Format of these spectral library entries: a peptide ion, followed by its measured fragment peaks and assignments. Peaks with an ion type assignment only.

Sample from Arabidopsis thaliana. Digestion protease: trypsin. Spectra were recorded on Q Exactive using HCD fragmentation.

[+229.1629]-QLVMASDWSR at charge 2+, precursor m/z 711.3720
Masse 112.086 Int. 7 [imm R-NH3]
Masse 158.092 Int. 11 [y1-NH3+]
Masse 159.091 Int. 32 [imm W]
Masse 175.118 Int. 45 [y1+]
Masse 230.169 Int. 100 [whole tag]
Masse 245.123 Int. 9 [y2-NH3+]
Masse 330.232 Int. 16 [a1+]
Masse 358.227 Int. 40 [b1+]
Masse 431.202 Int. 5 [y3-NH3+]
Masse 443.320 Int. 6 [a2+]
Masse 448.229 Int. 58 [y3+]
Masse 471.311 Int. 28 [b2+]
Masse 570.379 Int. 28 [b3+]
Masse 701.419 Int. 20 [b4+]
Masse 702.858 Int. 8 [prec-NH3++]
Masse 721.319 Int. 6 [y6+]
Masse 772.458 Int. 12 [b5+]
Masse 852.361 Int. 11 [y7+]
Masse 859.484 Int. 6 [b6+]
Masse 951.429 Int. 14 [y8+]
Masse 952.421 Int. 5 [y8+ iso1]
Masse 974.515 Int. 37 [b7+]
Masse 1064.514 Int. 19 [y9+]
Estimated probability: 99%

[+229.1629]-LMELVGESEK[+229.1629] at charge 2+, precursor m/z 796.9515
Masse 230.169 Int. 100 [whole tag]
Masse 315.257 Int. 18 [a1+]
Masse 343.253 Int. 28 [b1+]
Masse 376.275 Int. 34 [y1+]
Masse 474.295 Int. 12 [b2+]
Masse 505.318 Int. 7 [y2+]
Masse 575.345 Int. 8 [a3+]
Masse 592.349 Int. 15 [y3+]
Masse 603.333 Int. 35 [b3+]
Masse 688.431 Int. 6 [a4+]
Masse 716.422 Int. 31 [b4+]
Masse 721.401 Int. 6 [y4+]
Masse 778.408 Int. 29 [y5+]
Masse 787.489 Int. 5 [a5+]
Masse 787.950 Int. 5 [prec-H2O++]
Masse 815.496 Int. 18 [b5+]
Masse 872.503 Int. 6 [b6+]
Masse 877.481 Int. 15 [y6+]
Masse 990.568 Int. 9 [y7+]
Masse 1001.572 Int. 7 [b7+]
Masse 1119.630 Int. 5 [y8+]
Masse 1250.656 Int. 14 [y9+]
Estimated probability: 99%

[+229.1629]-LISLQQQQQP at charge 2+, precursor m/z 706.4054
Masse 116.070 Int. 33 [y1+]
Masse 226.117 Int. 30 [y2-H2O+]
Masse 227.101 Int. 29 [y2-NH3+]
Masse 230.169 Int. 100 [whole tag]
Masse 244.129 Int. 8 [y2+]
Masse 315.258 Int. 15 [a1+]
Masse 343.253 Int. 41 [b1+]
Masse 385.182 Int. 6 [internal QQQ]
Masse 456.336 Int. 40 [b2+]
Masse 525.353 Int. 23 [b3-H2O+]
Masse 543.368 Int. 80 [b3+]
Masse 628.458 Int. 15 [a4+]
Masse 638.446 Int. 25 [b4-H2O+]
Masse 656.454 Int. 69 [b4+]
Masse 756.515 Int. 15 [a5+]
Masse 784.509 Int. 81 [b5+]
Masse 884.581 Int. 12 [a6+]
Masse 912.566 Int. 30 [b6+]
Masse 1012.632 Int. 8 [a7+]
Masse 1040.634 Int. 16 [b7+]
Estimated probability: 99%

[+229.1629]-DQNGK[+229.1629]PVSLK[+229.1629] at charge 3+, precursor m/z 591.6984
Masse 230.169 Int. 100 [whole tag]
Masse 345.195 Int. 30 [b1+]
Masse 376.274 Int. 35 [y1+]
Masse 445.260 Int. 7 [a2+]
Masse 473.252 Int. 8 [b2+]
Masse 489.360 Int. 13 [y2+]
Masse 501.290 Int. 45 [b5++]
Masse 559.302 Int. 5 [a3+]
Masse 576.388 Int. 32 [y3+]
Masse 586.025 Int. 15 [prec-NH3+++]
Masse 587.302 Int. 10 [b3+]
Masse 593.897 Int. 6 [y7++]
Masse 599.349 Int. 14 [b7++]
Masse 642.870 Int. 11 [b8++]
Masse 644.323 Int. 10 [b4+]
Masse 650.922 Int. 8 [y8++]
Masse 675.463 Int. 5 [y4+]
Masse 699.409 Int. 8 [b9++]
Masse 714.947 Int. 14 [y9++]
Masse 772.507 Int. 76 [y5+]
Estimated probability: 99%

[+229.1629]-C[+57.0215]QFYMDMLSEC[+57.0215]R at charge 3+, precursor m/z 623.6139
Masse 112.089 Int. 5 [imm R-NH3]
Masse 120.083 Int. 84 [imm F]
Masse 133.046 Int. 10 [imm C(cam)]
Masse 136.078 Int. 100 [imm Y]
Masse 158.095 Int. 9 [y1-NH3+]
Masse 175.122 Int. 25 [y1+]
Masse 230.174 Int. 28 [whole tag]
Masse 247.080 Int. 10 [internal MD]
Masse 267.119 Int. 4 [y4-H2O++]
Masse 318.129 Int. 15 [y2-NH3+]
Masse 335.154 Int. 21 [y2+]
Masse 390.205 Int. 19 [b1+]
Masse 410.146 Int. 5 [internal YMD]
Masse 464.202 Int. 4 [y3+]
Masse 490.275 Int. 9 [a2+]
Masse 518.269 Int. 63 [b2+]
Masse 551.232 Int. 43 [y4+]
Masse 637.341 Int. 23 [a3+]
Masse 664.316 Int. 26 [y5+]
Masse 665.336 Int. 62 [b3+]
Masse 795.357 Int. 21 [y6+]
Masse 800.414 Int. 11 [a4+]
Masse 828.401 Int. 23 [b4+]
Masse 829.415 Int. 10 [b4+ iso1]
Masse 910.395 Int. 22 [y7+]
Masse 1041.439 Int. 11 [y8+]
Masse 1074.479 Int. 31 [b6+]
Estimated probability: 99%